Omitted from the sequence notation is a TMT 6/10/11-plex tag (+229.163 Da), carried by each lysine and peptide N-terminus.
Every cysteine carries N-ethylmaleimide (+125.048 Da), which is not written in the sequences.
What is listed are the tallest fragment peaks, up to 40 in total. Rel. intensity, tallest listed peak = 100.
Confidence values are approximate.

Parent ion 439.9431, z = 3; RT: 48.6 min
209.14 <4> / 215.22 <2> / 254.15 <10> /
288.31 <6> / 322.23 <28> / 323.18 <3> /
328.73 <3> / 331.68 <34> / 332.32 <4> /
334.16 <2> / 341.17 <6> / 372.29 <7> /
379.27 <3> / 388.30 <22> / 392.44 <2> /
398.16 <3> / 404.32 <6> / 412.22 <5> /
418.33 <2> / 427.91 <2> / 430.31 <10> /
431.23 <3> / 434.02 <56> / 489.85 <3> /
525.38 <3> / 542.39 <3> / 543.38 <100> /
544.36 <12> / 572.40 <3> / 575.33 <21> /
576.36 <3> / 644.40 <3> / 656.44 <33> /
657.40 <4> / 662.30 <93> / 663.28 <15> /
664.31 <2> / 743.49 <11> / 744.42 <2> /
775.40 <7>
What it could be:
#1 VTLISPFVGR: almost certain, 99%
Molecular formula: C59[13C]4H105N14[15N]O15; Precursor error: +4.2 ppm; Backbone bonds with an ion: 5 of 9; Species: Mus musculus; Observed mass: 1316.807 Da; Termini: one end was not made by the enzyme; Stretches of unproven order: V1-T2, P6-G9
Fragment ions: y5++ at 288.31 | y6++ at 331.68 | b5++ at 372.29 | y7-H2O++ at 379.27 | y7++ at 388.30 | b2 at 430.31 | b2 iso1 at 431.23 | precursor-H2O+++ at 434.02 | b3-H2O at 525.38 | b3 at 543.38 | b3 iso1 at 544.36 | b9++ at 572.40 | y5 at 575.33 | y5 iso1 at 576.36 | y6-H2O at 644.40 | b4 at 656.44 | b4 iso1 at 657.40 | y6 at 662.30 | y6 iso1 at 663.28 | b5 at 743.49 | b5 iso1 at 744.42 | y7 at 775.40

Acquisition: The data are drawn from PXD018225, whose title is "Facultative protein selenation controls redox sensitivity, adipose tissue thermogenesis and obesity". Derived from Mus musculus. The protease used was trypsin. Precursors were fragmented using CID; instrument: LTQ Orbitrap Velos. Fragments were measured at unit resolution, so match them within 0.5 m/z.